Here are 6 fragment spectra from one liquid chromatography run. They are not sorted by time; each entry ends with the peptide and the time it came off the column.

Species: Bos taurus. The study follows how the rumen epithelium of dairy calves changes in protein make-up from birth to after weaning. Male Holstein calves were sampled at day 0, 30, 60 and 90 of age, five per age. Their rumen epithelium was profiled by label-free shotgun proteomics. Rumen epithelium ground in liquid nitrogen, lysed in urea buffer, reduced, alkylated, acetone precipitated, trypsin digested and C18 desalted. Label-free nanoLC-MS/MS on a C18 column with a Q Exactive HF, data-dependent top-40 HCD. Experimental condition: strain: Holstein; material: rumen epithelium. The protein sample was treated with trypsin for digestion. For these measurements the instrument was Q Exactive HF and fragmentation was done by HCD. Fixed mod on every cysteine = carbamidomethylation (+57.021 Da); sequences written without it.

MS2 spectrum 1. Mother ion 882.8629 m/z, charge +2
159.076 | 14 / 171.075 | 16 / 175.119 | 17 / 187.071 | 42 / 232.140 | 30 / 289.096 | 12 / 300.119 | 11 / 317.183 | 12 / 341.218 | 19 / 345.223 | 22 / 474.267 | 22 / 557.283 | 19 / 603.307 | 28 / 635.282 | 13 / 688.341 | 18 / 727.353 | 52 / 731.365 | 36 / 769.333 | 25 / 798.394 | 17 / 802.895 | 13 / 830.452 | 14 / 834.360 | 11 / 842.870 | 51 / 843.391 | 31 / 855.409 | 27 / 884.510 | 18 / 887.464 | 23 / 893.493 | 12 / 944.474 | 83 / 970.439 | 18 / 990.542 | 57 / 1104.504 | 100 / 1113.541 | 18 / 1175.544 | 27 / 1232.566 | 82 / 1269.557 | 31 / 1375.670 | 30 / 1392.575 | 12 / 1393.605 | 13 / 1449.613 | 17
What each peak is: 1104.504: y10 | 944.474: y9 | 1232.566: y12 | 187.071: b2 | 731.365: y6 | 232.140: y2 | 603.307: y5 | 1175.544: y11 | 887.464: y8 | 345.223: y3 | 474.267: y4 | 1449.613: y14 | 175.119: y1 | 159.076: a2 | 289.096: internal-CGA | 1392.575: y13
Proposed peptides:
  GEEGCGACGGVQEELGR	0.99
Retention time: 21.3 min

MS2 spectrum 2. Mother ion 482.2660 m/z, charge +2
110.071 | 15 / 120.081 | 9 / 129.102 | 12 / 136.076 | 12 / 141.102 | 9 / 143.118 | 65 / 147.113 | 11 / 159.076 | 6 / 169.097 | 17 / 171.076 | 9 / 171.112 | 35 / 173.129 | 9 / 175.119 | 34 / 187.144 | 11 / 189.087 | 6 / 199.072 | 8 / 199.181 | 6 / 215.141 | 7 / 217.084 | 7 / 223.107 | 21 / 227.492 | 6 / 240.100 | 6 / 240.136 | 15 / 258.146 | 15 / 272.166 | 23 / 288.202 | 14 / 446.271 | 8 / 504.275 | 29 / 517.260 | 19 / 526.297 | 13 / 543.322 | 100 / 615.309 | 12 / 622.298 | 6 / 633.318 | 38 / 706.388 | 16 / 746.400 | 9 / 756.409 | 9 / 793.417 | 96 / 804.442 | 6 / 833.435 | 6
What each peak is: 543.322: y5 | 793.417: y7 | 143.118: a2 | 171.112: b2 | 175.119: y1 | 272.166: y5^2+ | 169.097: internal-PA | 706.388: y6 | 258.146: b3 | 240.136: b3-H2O | 288.202: y2 | 526.297: y5-NH3 | 136.076: imm. Y | 141.102: internal-PA-CO | 446.271: y4 | 159.076: internal-AS
Proposed peptides:
  AVSYPASIR	0.99
Retention time: 21.0 min

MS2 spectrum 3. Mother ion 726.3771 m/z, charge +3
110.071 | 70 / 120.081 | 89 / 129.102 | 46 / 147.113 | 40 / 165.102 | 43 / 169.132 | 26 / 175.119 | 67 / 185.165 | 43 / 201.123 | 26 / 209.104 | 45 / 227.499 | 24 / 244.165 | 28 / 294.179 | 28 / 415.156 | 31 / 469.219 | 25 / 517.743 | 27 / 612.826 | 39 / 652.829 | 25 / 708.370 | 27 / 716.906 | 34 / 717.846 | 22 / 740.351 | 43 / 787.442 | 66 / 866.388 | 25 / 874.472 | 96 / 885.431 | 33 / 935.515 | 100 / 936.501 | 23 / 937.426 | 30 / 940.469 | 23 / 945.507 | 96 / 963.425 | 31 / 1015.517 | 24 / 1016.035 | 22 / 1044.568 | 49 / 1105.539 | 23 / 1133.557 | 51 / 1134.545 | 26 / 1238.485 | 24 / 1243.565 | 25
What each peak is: 935.515: y18^2+ | 945.507: y9 | 874.472: y8 | 120.081: imm. F | 175.119: y1 | 787.442: y7 | 1133.557: b10 | 1044.568: y10 | 937.426: b8 | 517.743: b9^2+ | 201.123: internal-VT | 866.388: b7 | 469.219: b8^2+ | 1015.517: y19^2+
Proposed peptides:
  FCGTFRPAPVVASGNQVTLR	0.99
Retention time: 36.4 min

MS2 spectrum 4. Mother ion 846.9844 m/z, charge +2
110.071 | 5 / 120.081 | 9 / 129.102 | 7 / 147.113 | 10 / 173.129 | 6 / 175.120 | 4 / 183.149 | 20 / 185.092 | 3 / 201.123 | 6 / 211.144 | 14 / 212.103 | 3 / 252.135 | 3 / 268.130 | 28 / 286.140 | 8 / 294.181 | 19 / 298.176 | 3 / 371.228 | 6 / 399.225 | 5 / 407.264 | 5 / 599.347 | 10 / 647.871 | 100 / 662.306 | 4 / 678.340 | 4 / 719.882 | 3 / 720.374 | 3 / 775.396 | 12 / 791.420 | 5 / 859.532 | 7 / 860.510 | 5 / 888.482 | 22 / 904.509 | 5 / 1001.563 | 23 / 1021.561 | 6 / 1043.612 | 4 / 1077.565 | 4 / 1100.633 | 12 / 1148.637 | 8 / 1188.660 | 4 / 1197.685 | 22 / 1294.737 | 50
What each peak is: 647.871: y12^2+ | 1294.737: y12 | 268.130: b3-H2O | 1197.685: y11 | 183.149: internal-PL-CO | 294.181: y2 | 211.144: internal-PL | 1100.633: y10 | 599.347: y11^2+ | 147.113: y1 | 120.081: imm. F | 286.140: b3 | 129.102: y1-H2O | 859.532: y7 | 371.228: a4 | 399.225: b4 | 407.264: y3 | 1043.612: y9 | 298.176: internal-SPL | 252.135: internal-PPG | 185.092: internal-SP
Proposed peptides:
  TSPLPPGPSPEIIIFK	0.99
Retention time: 52.9 min

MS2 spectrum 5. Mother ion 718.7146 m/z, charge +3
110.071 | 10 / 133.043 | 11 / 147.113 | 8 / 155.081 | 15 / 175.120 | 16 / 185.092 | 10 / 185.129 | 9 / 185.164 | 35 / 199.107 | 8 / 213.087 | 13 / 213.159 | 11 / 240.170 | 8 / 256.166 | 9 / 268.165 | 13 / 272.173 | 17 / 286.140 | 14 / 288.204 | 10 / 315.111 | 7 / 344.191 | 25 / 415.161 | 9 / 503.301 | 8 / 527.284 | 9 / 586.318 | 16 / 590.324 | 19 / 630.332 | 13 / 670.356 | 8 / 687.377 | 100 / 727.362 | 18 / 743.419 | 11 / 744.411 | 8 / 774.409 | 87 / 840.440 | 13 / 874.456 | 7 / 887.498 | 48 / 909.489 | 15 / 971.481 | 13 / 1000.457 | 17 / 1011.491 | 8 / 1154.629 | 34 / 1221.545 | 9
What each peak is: 687.377: y6 | 774.409: y7 | 887.498: y8 | 344.191: y6^2+ | 590.324: y5 | 727.362: b8 | 1000.457: b10 | 175.120: y1 | 155.081: internal-PG | 286.140: b3 | 840.440: b9 | 268.165: internal-PGL | 133.043: imm. C(cam) | 185.092: internal-SP | 288.204: y2 | 527.284: b6 | 185.129: internal-LA | 670.356: y6-NH3 | 503.301: y4 | 315.111: internal-CPG
Proposed peptides:
  LGDAGLAELCPGLLSPSSQLR	0.99
Retention time: 53.3 min

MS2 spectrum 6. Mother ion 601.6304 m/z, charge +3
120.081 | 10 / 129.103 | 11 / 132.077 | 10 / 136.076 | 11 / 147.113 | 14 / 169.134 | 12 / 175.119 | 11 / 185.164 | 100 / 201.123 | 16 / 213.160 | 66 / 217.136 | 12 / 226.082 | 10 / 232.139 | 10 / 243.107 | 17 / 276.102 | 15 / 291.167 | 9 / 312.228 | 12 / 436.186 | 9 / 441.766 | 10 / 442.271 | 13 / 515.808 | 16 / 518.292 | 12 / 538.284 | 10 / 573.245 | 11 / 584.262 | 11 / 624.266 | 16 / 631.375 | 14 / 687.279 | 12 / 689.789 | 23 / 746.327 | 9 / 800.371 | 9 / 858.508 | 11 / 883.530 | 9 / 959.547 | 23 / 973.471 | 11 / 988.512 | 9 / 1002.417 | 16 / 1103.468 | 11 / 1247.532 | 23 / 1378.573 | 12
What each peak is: 185.164: a2 | 213.160: b2 | 1247.532: y11 | 689.789: y12^2+ | 624.266: y11^2+ | 276.102: internal-MGS | 147.113: y1 | 1378.573: y12 | 312.228: b3 | 1103.468: y9 | 129.103: y1-H2O | 573.245: y4 | 800.371: y6 | 436.186: y3 | 746.327: y13^2+
Proposed peptides:
  VIVLMGSTSDLNHCEK	0.99
Retention time: 31.5 min